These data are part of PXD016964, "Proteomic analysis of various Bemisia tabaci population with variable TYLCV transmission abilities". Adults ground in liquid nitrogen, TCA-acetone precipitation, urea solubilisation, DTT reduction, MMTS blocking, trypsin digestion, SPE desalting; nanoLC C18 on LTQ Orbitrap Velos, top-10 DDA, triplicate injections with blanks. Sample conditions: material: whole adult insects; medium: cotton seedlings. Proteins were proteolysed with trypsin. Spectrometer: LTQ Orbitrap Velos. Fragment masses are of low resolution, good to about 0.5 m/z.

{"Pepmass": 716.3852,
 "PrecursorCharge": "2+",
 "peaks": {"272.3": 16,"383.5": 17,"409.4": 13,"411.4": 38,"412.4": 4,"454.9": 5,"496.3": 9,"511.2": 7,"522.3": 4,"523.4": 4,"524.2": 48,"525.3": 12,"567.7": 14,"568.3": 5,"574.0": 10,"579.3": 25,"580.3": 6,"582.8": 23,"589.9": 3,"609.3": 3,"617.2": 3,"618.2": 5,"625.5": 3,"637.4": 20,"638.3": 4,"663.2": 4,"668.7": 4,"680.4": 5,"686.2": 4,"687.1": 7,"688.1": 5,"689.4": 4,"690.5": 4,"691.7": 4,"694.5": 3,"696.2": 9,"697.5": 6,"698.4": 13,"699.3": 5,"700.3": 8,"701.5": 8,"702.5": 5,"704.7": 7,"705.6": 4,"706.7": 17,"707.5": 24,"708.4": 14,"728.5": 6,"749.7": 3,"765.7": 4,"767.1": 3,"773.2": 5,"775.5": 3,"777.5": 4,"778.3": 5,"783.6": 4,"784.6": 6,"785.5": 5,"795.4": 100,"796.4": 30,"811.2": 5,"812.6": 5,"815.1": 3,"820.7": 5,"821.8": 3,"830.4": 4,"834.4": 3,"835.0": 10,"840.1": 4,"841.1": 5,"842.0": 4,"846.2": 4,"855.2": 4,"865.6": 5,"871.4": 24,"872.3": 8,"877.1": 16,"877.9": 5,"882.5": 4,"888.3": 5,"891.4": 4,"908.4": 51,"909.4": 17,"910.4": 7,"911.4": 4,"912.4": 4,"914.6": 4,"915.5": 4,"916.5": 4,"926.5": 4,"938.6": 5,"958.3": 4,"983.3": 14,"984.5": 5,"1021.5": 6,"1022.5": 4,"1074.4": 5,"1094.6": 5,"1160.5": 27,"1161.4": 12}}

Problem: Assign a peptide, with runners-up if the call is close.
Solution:
1. (-17.03)-QADLLISEGLHPR [99%]

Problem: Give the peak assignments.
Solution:
272.3,y2+
409.4,y3+
411.4,b4+
412.4,b4+ 13C
496.3,a5+
522.3,y4+
524.2,b5+
525.3,b5+ 13C
579.3,y5+
580.3,y5+ 13C
637.4,b6+
638.3,b6+ 13C
707.5,p-H2O++
777.5,y7-H2O+
778.3,y7-NH3+
795.4,y7+
796.4,y7+ 13C
891.4,y8-NH3+
908.4,y8+
909.4,y8+ 13C
1021.5,y9+
1022.5,y9+ 13C
1160.5,b11+
1161.4,b11+ 13C